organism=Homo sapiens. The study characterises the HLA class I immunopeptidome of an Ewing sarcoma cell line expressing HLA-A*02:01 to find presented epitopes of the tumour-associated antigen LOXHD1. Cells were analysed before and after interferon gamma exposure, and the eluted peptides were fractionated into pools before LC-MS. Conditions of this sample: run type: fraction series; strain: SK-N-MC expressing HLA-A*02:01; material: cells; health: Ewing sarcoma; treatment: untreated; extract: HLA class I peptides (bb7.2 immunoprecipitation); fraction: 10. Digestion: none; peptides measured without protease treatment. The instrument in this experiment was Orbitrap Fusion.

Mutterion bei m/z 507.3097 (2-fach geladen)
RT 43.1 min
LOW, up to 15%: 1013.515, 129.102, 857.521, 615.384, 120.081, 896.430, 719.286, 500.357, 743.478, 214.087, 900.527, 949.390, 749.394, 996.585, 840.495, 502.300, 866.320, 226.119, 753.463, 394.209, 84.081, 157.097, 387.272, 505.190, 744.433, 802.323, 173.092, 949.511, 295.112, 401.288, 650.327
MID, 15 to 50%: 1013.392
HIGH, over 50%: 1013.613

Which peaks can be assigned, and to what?
401.288 [y3 +IRL] | 500.357 [y4 +V] | 615.384 [y5 +D] | 743.478 [y6 +K] | 857.521 [y7 +N] | 157.097 [b2 +GV] | 840.495 [y7-NH3] | 129.102 [a2] | 1013.613 [precursor] | 84.081 [immonium K-NH3]

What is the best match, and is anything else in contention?
- GVNKDVIRL (secure)